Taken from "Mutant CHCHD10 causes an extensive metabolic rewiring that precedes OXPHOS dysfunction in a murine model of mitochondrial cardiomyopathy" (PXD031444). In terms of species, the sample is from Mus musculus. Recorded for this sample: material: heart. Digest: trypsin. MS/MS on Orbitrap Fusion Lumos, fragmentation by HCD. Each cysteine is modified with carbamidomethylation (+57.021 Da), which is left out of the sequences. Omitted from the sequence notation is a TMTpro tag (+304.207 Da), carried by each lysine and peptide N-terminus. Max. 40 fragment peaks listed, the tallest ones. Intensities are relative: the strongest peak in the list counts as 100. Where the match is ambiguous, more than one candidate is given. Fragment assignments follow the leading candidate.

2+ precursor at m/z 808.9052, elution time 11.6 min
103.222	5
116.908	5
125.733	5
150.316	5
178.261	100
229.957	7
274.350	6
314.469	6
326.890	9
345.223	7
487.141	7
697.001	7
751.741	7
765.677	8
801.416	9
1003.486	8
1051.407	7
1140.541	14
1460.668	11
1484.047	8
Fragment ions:
* 345.223 = y3
* 801.416 = y7
* 1003.486 = y9
* 1140.541 = y10
Call: GDHSDQQAELGR
Conf.: good
Modifications: only the fixed ones
Chemical formula: C59[13C]7H106N20[15N]2O25
Calculated mass: 1615.7875 Da
Share of listed intensity explained: 16%
Backbone bonds with an ion: 4 of 11
Precursor neutral mass: 1615.796 Da